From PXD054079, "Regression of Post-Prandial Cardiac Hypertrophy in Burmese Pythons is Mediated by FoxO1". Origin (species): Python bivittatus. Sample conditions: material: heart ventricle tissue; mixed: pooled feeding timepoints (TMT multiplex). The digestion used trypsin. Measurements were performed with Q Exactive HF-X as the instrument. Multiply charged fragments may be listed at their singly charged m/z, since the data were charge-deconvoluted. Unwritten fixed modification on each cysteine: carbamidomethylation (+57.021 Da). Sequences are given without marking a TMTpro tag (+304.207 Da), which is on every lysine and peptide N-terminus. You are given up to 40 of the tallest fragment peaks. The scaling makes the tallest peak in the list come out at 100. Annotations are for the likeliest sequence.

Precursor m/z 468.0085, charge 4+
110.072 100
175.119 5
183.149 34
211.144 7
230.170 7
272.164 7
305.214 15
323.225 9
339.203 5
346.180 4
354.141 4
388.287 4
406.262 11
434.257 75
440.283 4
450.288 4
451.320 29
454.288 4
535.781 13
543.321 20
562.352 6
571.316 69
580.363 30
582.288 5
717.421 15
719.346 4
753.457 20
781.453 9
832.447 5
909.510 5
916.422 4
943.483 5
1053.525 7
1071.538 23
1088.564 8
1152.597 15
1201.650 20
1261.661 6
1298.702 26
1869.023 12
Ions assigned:
110.072 → imm. H
183.149 → PI-CO internal
211.144 → PI internal
305.214 → whole tag
339.203 → PIQ internal
406.262 → a1
434.257 → b1
451.320 → y1
535.781 → y6-H2O++
543.321 → a2
562.352 → y2-H2O
571.316 → b2
580.363 → y2
582.288 → PIQQD internal
717.421 → y3
719.346 → PIQQDH internal
753.457 → a4
781.453 → b4
832.447 → y4
909.510 → b5
943.483 → y5-NH3
1071.538 → y6-NH3
1088.564 → y6
1152.597 → b7
1201.650 → y7
1298.702 → y8
1869.023 → p
Best candidate: EHPIQQDHEK, 99%
PTMs: only the fixed ones; Precursor error: +0.6 ppm; Share of listed intensity explained: 90%; Bond coverage: 9 of 9; Species: Python bivittatus; Precursor neutral mass: 1868.005 Da